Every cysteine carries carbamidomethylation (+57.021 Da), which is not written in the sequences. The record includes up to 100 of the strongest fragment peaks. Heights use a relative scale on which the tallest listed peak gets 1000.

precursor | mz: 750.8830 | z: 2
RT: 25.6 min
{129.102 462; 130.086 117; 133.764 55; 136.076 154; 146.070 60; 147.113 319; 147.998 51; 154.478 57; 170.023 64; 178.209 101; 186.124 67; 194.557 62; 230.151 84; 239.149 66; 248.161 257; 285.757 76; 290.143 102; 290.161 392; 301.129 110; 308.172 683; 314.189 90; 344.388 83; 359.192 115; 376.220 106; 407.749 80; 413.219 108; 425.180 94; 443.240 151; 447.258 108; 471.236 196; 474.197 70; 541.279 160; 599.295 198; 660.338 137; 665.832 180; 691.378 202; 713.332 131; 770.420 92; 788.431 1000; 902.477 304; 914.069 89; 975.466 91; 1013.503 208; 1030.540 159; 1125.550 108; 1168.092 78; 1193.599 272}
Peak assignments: 147.11 = y1 +K; 248.16 = y2 +T; 376.22 = y3 +Q; 447.26 = y4 +A; 691.38 = y6 +PF; 788.43 = y7 +P; 902.48 = y8 +N; 1030.54 = y9 +Q; 1193.60 = y10 +Y; 665.83 = y11++ +H; 308.17 = b3 +GLH; 471.24 = b4 +Y; 599.30 = b5 +Q; 713.33 = b6 +N; 1125.55 = b10; 129.10 = y1-H2O; 130.09 = y1-NH3; 230.15 = y2-H2O; 359.19 = y3-NH3; 770.42 = y7-H2O; 1013.50 = y9-NH3; 290.16 = b3-H2O; 443.24 = a4; 301.13 = internal HY; 413.22 = internal PPFA; 541.28 = internal PPFAQ; 136.08 = Y immonium
Candidate: GLHYQNPPFAQTK (99%)
Share of listed intensity explained: 80%
Backbone bonds with an ion: 10 of 12
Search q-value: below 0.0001
Source protein: dTDP-4-dehydrorhamnose 3,5-epimerase (Fjoh_0333, A5FN48)
Residues: 59-71
Residues the ladder does not order: G1-L2, P8-F9

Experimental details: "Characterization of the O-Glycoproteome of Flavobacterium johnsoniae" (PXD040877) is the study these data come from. The sample was taken from Flavobacterium johnsoniae UW101. Experimental condition: strain: UW101; extract: SDS-PAGE gel bands, trypsin digest. Peptides were generated by digestion with trypsin. Mass spectrometer: Orbitrap Fusion Lumos.